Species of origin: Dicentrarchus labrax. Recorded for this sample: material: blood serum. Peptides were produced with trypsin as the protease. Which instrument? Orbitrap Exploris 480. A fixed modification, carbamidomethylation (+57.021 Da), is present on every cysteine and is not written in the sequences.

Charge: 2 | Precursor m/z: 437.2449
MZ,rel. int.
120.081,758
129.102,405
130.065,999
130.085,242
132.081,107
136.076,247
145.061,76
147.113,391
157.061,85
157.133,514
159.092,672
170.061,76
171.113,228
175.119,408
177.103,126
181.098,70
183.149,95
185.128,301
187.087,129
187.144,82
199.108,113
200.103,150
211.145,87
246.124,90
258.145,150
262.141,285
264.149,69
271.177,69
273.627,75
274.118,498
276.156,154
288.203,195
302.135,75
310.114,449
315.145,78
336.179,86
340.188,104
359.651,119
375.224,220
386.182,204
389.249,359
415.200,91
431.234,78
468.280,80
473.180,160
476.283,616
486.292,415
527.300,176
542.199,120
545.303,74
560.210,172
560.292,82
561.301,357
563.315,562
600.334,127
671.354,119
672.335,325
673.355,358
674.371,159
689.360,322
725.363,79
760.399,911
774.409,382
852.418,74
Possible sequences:
1) IAQWLDK (confidence 99%)
PTMs: none
Formula: C41H64N10O11
Theoretical neutral mass: 872.4756 Da
Precursor error: -0.4 ppm
Matched intensity: 35%
Cleavages seen: 6 of 6
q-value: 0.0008
Protein match: Alpha-2-macroglobulin (LOC127362918, A0A8P4G962)
Protein's organism: Dicentrarchus labrax
Peak assignments: 129.102 (y1-H2O+), 130.085 (y1-NH3+), 147.113 (y1+), 157.133 (a2+), 159.092 (Imm-W), 185.128 (b2+), 262.141 (y2+), 336.179 (y5-H2O++), 375.224 (y3+), 386.182 (internal-AQW), 415.200 (internal-WLD), 561.301 (y4+), 671.354 (y5-H2O+), 672.335 (y5-NH3+), 689.360 (y5+), 760.399 (y6+)
Likely interfering peptide: DGHYSWSSTLR/3 at m/z 436.87, with 175.119 (y1+), 288.203 (y2+), 310.114 (b3+), 389.249 (y3+), 473.180 (b4+), 476.283 (y4+), 560.210 (b5+), 563.315 (y5+)